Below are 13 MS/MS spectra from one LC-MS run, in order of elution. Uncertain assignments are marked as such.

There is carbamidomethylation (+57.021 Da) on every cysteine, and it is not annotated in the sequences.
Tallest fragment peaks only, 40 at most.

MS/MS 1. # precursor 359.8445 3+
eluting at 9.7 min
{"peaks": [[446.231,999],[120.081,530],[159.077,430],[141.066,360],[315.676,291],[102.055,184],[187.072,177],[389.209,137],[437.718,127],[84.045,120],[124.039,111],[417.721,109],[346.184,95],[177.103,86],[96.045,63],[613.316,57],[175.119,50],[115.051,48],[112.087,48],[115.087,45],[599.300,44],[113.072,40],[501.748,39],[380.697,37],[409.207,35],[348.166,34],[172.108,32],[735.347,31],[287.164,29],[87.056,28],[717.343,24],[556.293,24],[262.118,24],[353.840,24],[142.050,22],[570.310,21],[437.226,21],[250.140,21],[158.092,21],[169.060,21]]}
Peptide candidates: {"GEGGFGGR[Methyl]GGGR": "99%"}
Precursor error: +0.5 ppm
Bond coverage: 7 of 11
Annotated peaks:
| m/z | ion |
|---|---|
| 175.119 | y1 |
| 346.184 | y4 |
| 287.164 | y6 2+ |
| 315.676 | y7 2+ |
| 389.209 | y8 2+ |
| 417.721 | y9 2+ |
| 446.231 | y10 2+ |
| 187.072 | b2 |
| 158.092 | y1-NH3 |
| 250.140 | y5-NH3 2+ |
| 556.293 | y6-NH3 |
| 613.316 | y7-NH3 |
| 380.697 | y8-NH3 2+ |
| 409.207 | y9-NH3 2+ |
| 437.718 | y10-NH3 2+ |
| 501.748 | y11-H2O 2+ |
| 169.060 | b2-H2O |
| 159.077 | a2 |
| 353.840 | parent-H2O 3+ |
| 87.056 | int(GG-CO) |
| 115.051 | int(GG) |
| 262.118 | int(GGF) |
| 84.045 | imm(E-H2O) |
| 102.055 | imm(E) |
| 112.087 | imm(R-NH3) |
| 120.081 | imm(F) |

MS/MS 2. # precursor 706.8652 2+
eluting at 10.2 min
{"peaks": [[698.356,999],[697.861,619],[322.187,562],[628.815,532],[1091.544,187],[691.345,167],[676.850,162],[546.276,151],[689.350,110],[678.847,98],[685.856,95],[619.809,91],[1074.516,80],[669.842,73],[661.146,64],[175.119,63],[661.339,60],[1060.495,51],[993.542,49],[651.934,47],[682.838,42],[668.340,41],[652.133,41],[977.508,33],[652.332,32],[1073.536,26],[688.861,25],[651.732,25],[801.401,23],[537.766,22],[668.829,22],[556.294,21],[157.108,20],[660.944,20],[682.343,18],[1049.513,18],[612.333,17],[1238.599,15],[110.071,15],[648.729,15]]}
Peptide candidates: {"RGGGGGR[Methyl]GGLHDFR": "85%", "another sequence or form": "15%"}
Precursor error: -1.6 ppm
Bond coverage: 4 of 13
Annotated peaks:
| m/z | ion |
|---|---|
| 175.119 | y1 |
| 322.187 | y2 |
| 801.401 | y7 |
| 628.815 | y13 2+ |
| 612.333 | b7 |
| 1091.544 | b12 |
| 546.276 | b12 2+ |
| 619.809 | b13 2+ |
| 157.108 | y1-H2O |
| 652.332 | b8-NH3 |
| 1073.536 | b12-H2O |
| 1074.516 | b12-NH3 |
| 537.766 | b12-NH3 2+ |
| 697.861 | parent-H2O 2+ |
| 698.356 | parent-NH3 2+ |
| 110.071 | imm(H) |

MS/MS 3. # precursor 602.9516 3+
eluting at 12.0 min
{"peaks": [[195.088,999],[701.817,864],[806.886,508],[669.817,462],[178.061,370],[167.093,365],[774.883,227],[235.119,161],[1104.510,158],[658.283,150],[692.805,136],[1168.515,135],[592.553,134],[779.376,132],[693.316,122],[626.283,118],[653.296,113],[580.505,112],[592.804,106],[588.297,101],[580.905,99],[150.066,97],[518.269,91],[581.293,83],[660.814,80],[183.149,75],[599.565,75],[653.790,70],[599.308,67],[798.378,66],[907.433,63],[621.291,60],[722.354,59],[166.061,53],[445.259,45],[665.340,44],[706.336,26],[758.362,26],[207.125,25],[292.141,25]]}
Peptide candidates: {"GHPIPHGGM[Oxidation]QGGFGGQSR[Methyl]": "99%"}
Precursor error: -2.8 ppm
Bond coverage: 10 of 17
Annotated peaks:
| m/z | ion |
|---|---|
| 518.269 | y5 |
| 665.340 | y6 |
| 722.354 | y7 |
| 779.376 | y8 |
| 907.433 | y9 |
| 1168.515 | y12 |
| 653.296 | y13 2+ |
| 701.817 | y14 2+ |
| 758.362 | y15 2+ |
| 806.886 | y16 2+ |
| 195.088 | b2 |
| 292.141 | b3 |
| 621.291 | y13-CH4SO 2+ |
| 669.817 | y14-CH4SO 2+ |
| 692.805 | y14-H2O 2+ |
| 774.883 | y16-CH4SO 2+ |
| 798.378 | y16-NH3 2+ |
| 693.316 | b15-H2O 2+ |
| 167.093 | a2 |
| 207.125 | int(HP-CO) |
| 235.119 | int(HP) |
| 445.259 | int(HPIP) |

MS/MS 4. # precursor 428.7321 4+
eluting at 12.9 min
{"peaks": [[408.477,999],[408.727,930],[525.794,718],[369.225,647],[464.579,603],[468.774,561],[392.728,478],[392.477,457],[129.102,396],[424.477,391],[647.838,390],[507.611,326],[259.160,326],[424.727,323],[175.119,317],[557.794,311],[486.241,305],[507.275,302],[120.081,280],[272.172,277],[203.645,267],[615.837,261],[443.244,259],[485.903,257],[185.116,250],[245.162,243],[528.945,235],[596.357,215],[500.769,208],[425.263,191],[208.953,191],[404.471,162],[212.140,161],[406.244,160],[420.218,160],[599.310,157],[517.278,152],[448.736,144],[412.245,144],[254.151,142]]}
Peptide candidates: {"KKPPM[Oxidation]NSM[Oxidation]R[Methyl]GGLPPR": "99%"}
Precursor error: -1.7 ppm
Bond coverage: 7 of 14
Annotated peaks:
| m/z | ion |
|---|---|
| 175.119 | y1 |
| 272.172 | y2 |
| 369.225 | y3 |
| 185.116 | y3 2+ |
| 596.357 | y6 |
| 500.769 | y9 2+ |
| 557.794 | y10 2+ |
| 129.102 | b2 2+ |
| 468.774 | y9-CH4SO 2+ |
| 525.794 | y10-CH4SO 2+ |
| 424.477 | parent-NH3 4+ |
| 424.727 | parent-NH3 4+ isotope |

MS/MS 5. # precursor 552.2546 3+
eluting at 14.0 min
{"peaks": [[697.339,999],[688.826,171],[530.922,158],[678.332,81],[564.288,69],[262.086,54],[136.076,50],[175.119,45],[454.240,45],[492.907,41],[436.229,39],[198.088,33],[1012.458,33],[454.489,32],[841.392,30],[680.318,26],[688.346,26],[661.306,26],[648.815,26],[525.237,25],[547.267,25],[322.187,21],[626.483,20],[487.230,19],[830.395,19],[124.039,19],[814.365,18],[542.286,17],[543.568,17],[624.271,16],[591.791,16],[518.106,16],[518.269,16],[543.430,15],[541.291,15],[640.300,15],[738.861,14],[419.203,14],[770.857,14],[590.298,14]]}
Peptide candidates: {"GGM[Oxidation]PNR[Methyl]GNYNQNFR": "99%"}
Precursor error: -0.6 ppm
Bond coverage: 11 of 13
Annotated peaks:
| m/z | ion |
|---|---|
| 175.119 | y1 |
| 322.187 | y2 |
| 436.229 | y3 |
| 564.288 | y4 |
| 678.332 | y5 |
| 841.392 | y6 |
| 1012.458 | y8 |
| 591.791 | y9 2+ |
| 648.815 | y10 2+ |
| 697.339 | y11 2+ |
| 770.857 | y12 2+ |
| 262.086 | b3 |
| 814.365 | b8 |
| 419.203 | y3-NH3 |
| 547.267 | y4-NH3 |
| 661.306 | y5-NH3 |
| 640.300 | y10-NH3 2+ |
| 688.826 | y11-NH3 2+ |
| 738.861 | y12-CH4SO 2+ |
| 198.088 | b3-CH4SO |
| 530.922 | parent-CH4SO 3+ |
| 136.076 | imm(Y) |

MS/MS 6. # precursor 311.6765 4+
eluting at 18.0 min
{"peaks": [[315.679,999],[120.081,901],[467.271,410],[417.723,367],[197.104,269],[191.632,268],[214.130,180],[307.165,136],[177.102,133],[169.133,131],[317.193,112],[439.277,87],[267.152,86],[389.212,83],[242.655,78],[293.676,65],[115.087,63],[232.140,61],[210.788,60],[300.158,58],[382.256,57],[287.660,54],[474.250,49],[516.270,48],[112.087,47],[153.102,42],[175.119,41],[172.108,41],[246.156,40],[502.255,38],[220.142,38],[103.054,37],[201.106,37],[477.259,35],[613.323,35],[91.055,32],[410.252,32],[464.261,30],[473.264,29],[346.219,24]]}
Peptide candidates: {"GRPVGFPMR[Methyl]GR": "95%"}
Precursor error: +0.1 ppm
Bond coverage: 7 of 10
Annotated peaks:
| m/z | ion |
|---|---|
| 175.119 | y1 |
| 232.140 | y2 |
| 267.152 | y4 2+ |
| 315.679 | y5 2+ |
| 210.788 | y5 3+ |
| 389.212 | y6 2+ |
| 417.723 | y7 2+ |
| 214.130 | b2 |
| 410.252 | b4 |
| 467.271 | b5 |
| 516.270 | y4-NH3 |
| 613.323 | y5-NH3 |
| 307.165 | y5-NH3 2+ |
| 197.104 | b2-NH3 |
| 382.256 | a4 |
| 439.277 | a5 |
| 112.087 | imm(R-NH3) |
| 120.081 | imm(F) |

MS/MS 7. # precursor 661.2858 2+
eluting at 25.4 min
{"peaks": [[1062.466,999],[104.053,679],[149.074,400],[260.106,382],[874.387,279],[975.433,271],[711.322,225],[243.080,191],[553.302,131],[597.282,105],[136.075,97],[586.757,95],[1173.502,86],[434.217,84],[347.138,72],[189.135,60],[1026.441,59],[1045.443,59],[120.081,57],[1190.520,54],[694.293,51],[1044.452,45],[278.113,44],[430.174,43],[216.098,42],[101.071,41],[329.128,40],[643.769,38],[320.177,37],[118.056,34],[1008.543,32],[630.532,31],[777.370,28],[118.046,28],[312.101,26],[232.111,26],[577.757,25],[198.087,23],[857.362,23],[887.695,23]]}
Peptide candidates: {"MQSTYNYNMR[Methyl]": "99%"}
Precursor error: -1.5 ppm
Bond coverage: 9 of 9
Annotated peaks:
| m/z | ion |
|---|---|
| 189.135 | y1 |
| 320.177 | y2 |
| 434.217 | y3 |
| 597.282 | y4 |
| 711.322 | y5 |
| 874.387 | y6 |
| 975.433 | y7 |
| 1062.466 | y8 |
| 1190.520 | y9 |
| 260.106 | b2 |
| 347.138 | b3 |
| 694.293 | y5-NH3 |
| 857.362 | y6-NH3 |
| 1044.452 | y8-H2O |
| 1045.443 | y8-NH3 |
| 1173.502 | y9-NH3 |
| 586.757 | y9-H2O 2+ |
| 243.080 | b2-NH3 |
| 329.128 | b3-H2O |
| 430.174 | b4-H2O |
| 232.111 | a2 |
| 198.087 | int(QS-H2O) |
| 216.098 | int(QS) |
| 278.113 | int(YN) |
| 101.071 | imm(Q) |
| 104.053 | imm(M) |
| 136.075 | imm(Y) |

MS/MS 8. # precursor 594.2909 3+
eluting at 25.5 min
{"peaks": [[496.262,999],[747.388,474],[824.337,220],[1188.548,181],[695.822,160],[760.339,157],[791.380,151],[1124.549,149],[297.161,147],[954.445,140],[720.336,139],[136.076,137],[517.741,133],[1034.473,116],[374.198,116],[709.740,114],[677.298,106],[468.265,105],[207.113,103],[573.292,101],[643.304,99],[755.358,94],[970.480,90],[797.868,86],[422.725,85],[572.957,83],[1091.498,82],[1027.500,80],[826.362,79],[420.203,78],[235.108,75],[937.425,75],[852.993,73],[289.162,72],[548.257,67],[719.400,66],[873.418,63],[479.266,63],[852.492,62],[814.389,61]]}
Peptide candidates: {"R[Methyl]GGPGGPPGPLM[Oxidation]EQMGGR": "99%"}
Precursor error: +0.0 ppm
Bond coverage: 10 of 17
Annotated peaks:
| m/z | ion |
|---|---|
| 289.162 | y3 |
| 420.203 | y4 |
| 548.257 | y5 |
| 677.298 | y6 |
| 824.337 | y7 |
| 937.425 | y8 |
| 1034.473 | y9 |
| 517.741 | y9 2+ |
| 1091.498 | y10 |
| 1188.548 | y11 |
| 643.304 | y12 2+ |
| 496.262 | b6 |
| 297.161 | b7 2+ |
| 747.388 | b9 |
| 374.198 | b9 2+ |
| 422.725 | b10 2+ |
| 479.266 | b11 2+ |
| 760.339 | y7-CH4SO |
| 873.418 | y8-CH4SO |
| 970.480 | y9-CH4SO |
| 1027.500 | y10-CH4SO |
| 1124.549 | y11-CH4SO |
| 468.265 | a6 |
| 572.957 | parent-CH4SO 3+ |
| 573.292 | parent-CH4SO 3+ isotope |

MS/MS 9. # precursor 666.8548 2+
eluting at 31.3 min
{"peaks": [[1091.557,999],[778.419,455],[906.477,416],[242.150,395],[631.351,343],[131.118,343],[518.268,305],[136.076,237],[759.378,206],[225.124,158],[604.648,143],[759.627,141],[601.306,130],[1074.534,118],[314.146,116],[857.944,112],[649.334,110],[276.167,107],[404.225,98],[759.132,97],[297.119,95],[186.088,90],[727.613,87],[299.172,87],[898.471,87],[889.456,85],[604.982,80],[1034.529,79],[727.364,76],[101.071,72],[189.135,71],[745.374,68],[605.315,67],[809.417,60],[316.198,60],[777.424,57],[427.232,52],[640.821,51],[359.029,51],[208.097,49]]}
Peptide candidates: {"LQGQQFLNQSR[Methyl]": "99%"}
Precursor error: +0.3 ppm
Bond coverage: 9 of 10
Annotated peaks:
| m/z | ion |
|---|---|
| 189.135 | y1 |
| 276.167 | y2 |
| 404.225 | y3 |
| 518.268 | y4 |
| 631.351 | y5 |
| 778.419 | y6 |
| 906.477 | y7 |
| 1034.529 | y8 |
| 1091.557 | y9 |
| 242.150 | b2 |
| 299.172 | b3 |
| 427.232 | b4 |
| 889.456 | y7-NH3 |
| 1074.534 | y9-NH3 |
| 601.306 | y10-H2O 2+ |
| 225.124 | b2-NH3 |
| 186.088 | int(QG) |
| 314.146 | int(QGQ) |
| 101.071 | imm(Q) |

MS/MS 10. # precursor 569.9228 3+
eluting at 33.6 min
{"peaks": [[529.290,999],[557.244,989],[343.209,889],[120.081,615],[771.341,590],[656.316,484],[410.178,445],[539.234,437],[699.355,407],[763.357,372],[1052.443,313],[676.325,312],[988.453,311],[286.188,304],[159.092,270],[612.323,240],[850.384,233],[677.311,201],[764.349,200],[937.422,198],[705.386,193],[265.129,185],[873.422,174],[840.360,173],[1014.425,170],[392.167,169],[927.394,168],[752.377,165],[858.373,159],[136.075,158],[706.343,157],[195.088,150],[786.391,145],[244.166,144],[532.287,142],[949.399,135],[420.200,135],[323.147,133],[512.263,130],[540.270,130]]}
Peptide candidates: {"HGQSFVDSSSM[Oxidation]WGPR[Methyl]": "99%"}
Precursor error: -0.3 ppm
Bond coverage: 12 of 14
Annotated peaks:
| m/z | ion |
|---|---|
| 286.188 | y2 |
| 343.209 | y3 |
| 529.290 | y4 |
| 676.325 | y5 |
| 763.357 | y6 |
| 850.384 | y7 |
| 937.422 | y8 |
| 1052.443 | y9 |
| 195.088 | b2 |
| 323.147 | b3 |
| 410.178 | b4 |
| 557.244 | b5 |
| 656.316 | b6 |
| 771.341 | b7 |
| 858.373 | b8 |
| 512.263 | y4-NH3 |
| 612.323 | y5-CH4SO |
| 699.355 | y6-CH4SO |
| 786.391 | y7-CH4SO |
| 873.422 | y8-CH4SO |
| 988.453 | y9-CH4SO |
| 392.167 | b4-H2O |
| 539.234 | b5-H2O |
| 840.360 | b8-H2O |
| 927.394 | b9-H2O |
| 1014.425 | b10-H2O |
| 120.081 | imm(F) |
| 159.092 | imm(W) |

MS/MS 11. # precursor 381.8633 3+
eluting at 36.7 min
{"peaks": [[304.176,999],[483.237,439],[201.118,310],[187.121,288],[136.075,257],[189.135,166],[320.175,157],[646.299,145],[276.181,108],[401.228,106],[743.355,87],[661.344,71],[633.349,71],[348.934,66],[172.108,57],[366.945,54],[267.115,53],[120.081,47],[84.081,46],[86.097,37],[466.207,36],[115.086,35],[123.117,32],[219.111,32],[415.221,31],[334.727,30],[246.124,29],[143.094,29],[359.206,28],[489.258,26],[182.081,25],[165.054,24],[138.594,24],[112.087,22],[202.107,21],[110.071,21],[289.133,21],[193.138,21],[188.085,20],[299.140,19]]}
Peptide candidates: {"RFPPYYMR[Methyl]": "99%"}
Precursor error: -1.3 ppm
Bond coverage: 6 of 7
Annotated peaks:
| m/z | ion |
|---|---|
| 189.135 | y1 |
| 320.175 | y2 |
| 483.237 | y3 |
| 646.299 | y4 |
| 743.355 | y5 |
| 304.176 | b2 |
| 401.228 | b3 |
| 201.118 | b3 2+ |
| 661.344 | b5 |
| 172.108 | y1-NH3 |
| 466.207 | y3-NH3 |
| 276.181 | a2 |
| 633.349 | a5 |
| 112.087 | imm(R-NH3) |
| 120.081 | imm(F) |
| 136.075 | imm(Y) |

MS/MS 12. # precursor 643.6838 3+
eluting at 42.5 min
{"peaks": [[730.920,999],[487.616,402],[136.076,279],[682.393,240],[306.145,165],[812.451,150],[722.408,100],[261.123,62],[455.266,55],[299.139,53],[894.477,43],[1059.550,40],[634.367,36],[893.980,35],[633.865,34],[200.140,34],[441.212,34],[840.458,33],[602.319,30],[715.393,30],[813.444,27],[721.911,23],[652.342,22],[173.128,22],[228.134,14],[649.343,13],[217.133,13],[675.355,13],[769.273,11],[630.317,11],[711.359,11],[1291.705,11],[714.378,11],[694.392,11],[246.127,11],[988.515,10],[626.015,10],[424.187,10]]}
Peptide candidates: {"AAYYPPSQIAQLR[Methyl]PSPR": "80%", "AAYYPPSQIAQLRPSPR[Methyl]": "10%"}
Annotated peaks under the best match:
| m/z | ion |
|---|---|
| 633.865 | y11 2+ |
| 682.393 | y12 2+ |
| 730.920 | y13 2+ |
| 812.451 | y14 2+ |
| 893.980 | y15 2+ |
| 306.145 | b3 |
| 721.911 | y13-H2O 2+ |
| 722.408 | y13-NH3 2+ |
| 261.123 | int(YP) |
| 424.187 | int(YYP) |
| 136.076 | imm(Y) |
| 634.367 | y11 2+ isotope |
| 894.477 | y15 2+ isotope |

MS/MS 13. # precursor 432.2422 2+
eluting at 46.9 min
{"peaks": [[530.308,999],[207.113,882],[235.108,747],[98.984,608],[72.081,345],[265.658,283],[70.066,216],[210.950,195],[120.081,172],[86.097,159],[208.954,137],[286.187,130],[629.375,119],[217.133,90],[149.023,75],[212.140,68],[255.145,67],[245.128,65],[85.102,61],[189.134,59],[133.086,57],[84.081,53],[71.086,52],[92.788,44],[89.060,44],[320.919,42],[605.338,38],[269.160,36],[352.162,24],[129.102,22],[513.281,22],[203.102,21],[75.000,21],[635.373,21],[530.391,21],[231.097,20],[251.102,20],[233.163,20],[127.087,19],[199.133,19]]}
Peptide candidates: {"SFVPFPR[Methyl]": "95%"}
Precursor error: -0.3 ppm
Bond coverage: 4 of 6
Annotated peaks:
| m/z | ion |
|---|---|
| 189.134 | y1 |
| 286.187 | y2 |
| 530.308 | y4 |
| 265.658 | y4 2+ |
| 629.375 | y5 |
| 235.108 | b2 |
| 269.160 | y2-NH3 |
| 513.281 | y4-NH3 |
| 207.113 | a2 |
| 217.133 | int(PF-CO) |
| 245.128 | int(PF) |
| 70.066 | imm(P) |
| 72.081 | imm(V) |
| 120.081 | imm(F) |

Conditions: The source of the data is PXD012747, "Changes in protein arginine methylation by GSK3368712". The sample material stems from Homo sapiens. The study asks how inhibiting Type I protein arginine methyltransferases with GSK3368712 changes arginine methylation in cancer cell lines. Cells were treated with DMSO, GSK3368712, the PRMT5 inhibitor GSK3203591 or both for 4 days. Methylated peptides were enriched with antibodies against monomethyl, asymmetric dimethyl and symmetric dimethyl arginine. Enzymatic digestion was performed using trypsin. Fragmentation was done with HCD.